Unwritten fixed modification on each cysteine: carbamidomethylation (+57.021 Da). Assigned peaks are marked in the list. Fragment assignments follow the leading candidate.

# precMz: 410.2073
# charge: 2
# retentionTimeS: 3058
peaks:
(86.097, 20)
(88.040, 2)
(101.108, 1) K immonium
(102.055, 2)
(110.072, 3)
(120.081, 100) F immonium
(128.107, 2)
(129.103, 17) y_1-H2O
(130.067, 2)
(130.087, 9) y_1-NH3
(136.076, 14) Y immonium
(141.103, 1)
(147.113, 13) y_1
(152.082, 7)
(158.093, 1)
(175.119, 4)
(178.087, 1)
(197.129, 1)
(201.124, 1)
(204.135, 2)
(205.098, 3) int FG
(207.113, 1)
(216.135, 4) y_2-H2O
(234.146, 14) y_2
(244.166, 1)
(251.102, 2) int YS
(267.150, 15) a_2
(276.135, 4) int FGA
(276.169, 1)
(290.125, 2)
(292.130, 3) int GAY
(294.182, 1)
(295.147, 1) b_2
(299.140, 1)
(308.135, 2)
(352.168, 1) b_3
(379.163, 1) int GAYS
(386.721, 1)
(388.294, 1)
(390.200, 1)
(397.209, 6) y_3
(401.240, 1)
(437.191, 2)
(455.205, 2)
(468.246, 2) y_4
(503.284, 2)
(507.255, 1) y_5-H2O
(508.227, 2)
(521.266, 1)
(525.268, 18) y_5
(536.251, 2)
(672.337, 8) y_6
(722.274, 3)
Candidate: FFGAYSK, probability 99%
Matched intensity: 76%
Bonds covered: 6 of 6
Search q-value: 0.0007
Order not shown by the fragments: none

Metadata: Species of origin: Bombyx mori. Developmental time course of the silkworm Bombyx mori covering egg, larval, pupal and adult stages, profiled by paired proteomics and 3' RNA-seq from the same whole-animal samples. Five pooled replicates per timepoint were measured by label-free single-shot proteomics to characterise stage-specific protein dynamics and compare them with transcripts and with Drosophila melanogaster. Conditions of this sample: material: whole animal; time: pupa, day 3 post-pupation; stage: pupa. Digest: trypsin. MS instrument: Orbitrap Exploris 480 | fragmentation: HCD.